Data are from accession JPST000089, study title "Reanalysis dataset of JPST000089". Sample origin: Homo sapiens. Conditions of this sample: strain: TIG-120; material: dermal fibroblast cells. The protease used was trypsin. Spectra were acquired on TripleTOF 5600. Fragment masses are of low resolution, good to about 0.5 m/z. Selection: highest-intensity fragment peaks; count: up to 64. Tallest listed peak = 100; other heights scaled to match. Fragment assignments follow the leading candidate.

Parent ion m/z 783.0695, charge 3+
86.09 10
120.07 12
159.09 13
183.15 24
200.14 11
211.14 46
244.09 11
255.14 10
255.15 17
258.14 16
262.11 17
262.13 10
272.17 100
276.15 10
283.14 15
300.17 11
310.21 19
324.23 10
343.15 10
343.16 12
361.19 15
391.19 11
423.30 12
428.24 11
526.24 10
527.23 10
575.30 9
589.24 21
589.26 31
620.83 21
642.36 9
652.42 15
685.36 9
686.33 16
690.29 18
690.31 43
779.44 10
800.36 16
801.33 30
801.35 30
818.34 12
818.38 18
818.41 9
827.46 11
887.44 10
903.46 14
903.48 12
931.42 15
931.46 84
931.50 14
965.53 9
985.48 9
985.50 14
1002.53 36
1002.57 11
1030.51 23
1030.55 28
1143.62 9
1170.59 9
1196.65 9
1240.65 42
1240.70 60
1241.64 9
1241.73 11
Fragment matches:
272.17 → y2
931.46 → y16^2+
1240.70 → b11
620.83 → b11^2+
255.15 → y2-NH3
159.09 → immonium W
428.24 → y3
244.09 → b2
827.46 → b15^2+
86.09 → immonium L/I
1241.64 → b11 isotope
685.36 → b6
Possible peptides:
#1 ENELQAGPWNTGRSLEHRPR 0.90
Modifications: none
Molecular formula: C99H155N35O32
Calculated monoisotopic mass: 2346.1577 Da
Precursor mass error: +12.3 ppm
Share of listed intensity explained: 29%
Bonds covered: 7 of 19
From protein: Mitotic checkpoint serine/threonine-protein kinase BUB1 beta (BUB1B, O60566)
Position in protein: 305-324
Taxon: Homo sapiens
Order taken from the database: E1-N2, E3-L4, Q5-A6, G7-T11, G12-L15, E16-H17, P19-R20